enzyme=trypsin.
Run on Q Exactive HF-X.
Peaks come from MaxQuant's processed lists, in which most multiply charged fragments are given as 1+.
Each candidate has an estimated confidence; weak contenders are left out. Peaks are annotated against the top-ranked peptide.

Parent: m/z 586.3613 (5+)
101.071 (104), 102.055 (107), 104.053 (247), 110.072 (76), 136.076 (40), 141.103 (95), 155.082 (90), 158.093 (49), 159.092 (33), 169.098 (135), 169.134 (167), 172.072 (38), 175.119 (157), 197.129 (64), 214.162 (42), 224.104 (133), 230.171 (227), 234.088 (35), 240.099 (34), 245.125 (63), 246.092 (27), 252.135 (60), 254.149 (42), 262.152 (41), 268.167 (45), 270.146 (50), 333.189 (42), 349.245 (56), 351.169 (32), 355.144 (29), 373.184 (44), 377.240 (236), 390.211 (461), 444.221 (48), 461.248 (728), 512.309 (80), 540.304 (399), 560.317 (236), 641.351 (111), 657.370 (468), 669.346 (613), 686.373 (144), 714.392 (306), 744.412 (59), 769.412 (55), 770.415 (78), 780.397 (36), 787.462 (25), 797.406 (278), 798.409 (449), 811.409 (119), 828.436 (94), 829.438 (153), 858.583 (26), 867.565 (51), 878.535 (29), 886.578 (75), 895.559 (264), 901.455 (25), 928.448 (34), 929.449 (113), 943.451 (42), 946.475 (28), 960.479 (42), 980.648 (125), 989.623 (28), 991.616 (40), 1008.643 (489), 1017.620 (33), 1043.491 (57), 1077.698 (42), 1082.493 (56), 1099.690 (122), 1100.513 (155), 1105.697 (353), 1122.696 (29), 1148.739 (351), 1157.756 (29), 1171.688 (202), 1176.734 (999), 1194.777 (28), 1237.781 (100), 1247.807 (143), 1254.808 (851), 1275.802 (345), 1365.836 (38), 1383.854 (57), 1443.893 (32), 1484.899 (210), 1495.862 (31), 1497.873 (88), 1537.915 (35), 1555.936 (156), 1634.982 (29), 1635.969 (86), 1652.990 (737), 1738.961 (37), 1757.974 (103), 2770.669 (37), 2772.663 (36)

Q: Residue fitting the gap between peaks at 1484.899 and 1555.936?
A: Gap of 71.037 observed, consistent with residue mass 71.037 for alanine (A).

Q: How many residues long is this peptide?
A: Its length is 21 residues.

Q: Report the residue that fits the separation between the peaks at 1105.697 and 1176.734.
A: It works out to 71.037, which fits alanine (A) (residue mass 71.037).

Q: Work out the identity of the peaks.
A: y1 +R 175.119, y6 1157.756, y7 +P 1254.808, y8 +E 1383.854, y9 +T 1484.899, y10 +A 1555.936, y11 +P 1652.990, b6 895.559, b7 +L 1008.643, b8 +P 1105.697, b9 +A 1176.734, b10 +V 1275.802, b12 +PA 1443.893, y1-NH3 158.093, y7-NH3 1237.781, y8-H2O 1365.836, y10-H2O 1537.915, y11-H2O 1634.982, y11-NH3 1635.969, b6-NH3 878.535, b7-NH3 991.616, a6 867.565, a7 980.648, a8 1077.698, a9 1148.739, a10 1247.807, internal PAT-H2O 252.135, internal PAV 268.167, internal PAT 270.146, immonium E 102.055, tag ion 230.171

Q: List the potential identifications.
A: (+229.16)-GLRPLELPAVPATEPGNK(+229.16)K(+229.16)PR (prob. 0.99)

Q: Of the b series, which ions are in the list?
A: b6, b7, b8, b9, b10 and b12.

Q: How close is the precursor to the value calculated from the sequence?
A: Error +0.4 ppm vs. calculated m/z 586.3611.

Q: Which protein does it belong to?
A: Spindlin interactor and repressor of chromatin-binding protein (SPINDOC, Q9BUA3), residues 195 to 215.

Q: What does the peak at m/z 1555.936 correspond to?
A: The ion y10 accounts for m/z 1555.936: the last 10 residues (ATEPGNKKPR), charge 1+.